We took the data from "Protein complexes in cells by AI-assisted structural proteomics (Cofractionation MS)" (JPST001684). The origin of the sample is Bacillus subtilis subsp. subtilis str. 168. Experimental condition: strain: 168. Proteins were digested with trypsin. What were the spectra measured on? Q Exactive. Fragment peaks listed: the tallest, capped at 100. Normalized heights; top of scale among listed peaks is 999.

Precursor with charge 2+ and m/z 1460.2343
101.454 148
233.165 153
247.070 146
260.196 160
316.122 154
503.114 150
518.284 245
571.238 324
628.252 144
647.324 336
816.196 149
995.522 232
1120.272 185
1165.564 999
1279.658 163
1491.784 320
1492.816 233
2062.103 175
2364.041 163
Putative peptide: IFAPTDQEGEQVINVIGNAYIEEEIK
Confidence in the match: 0.60
Other possibilities: none of these (prob. 0.40)
Explained peaks: 260.196 y2; 518.284 y4; 647.324 y5; 1165.564 y10; 1491.784 y13; 233.165 a2; 571.238 internal PTDQE; 628.252 internal PTDQEG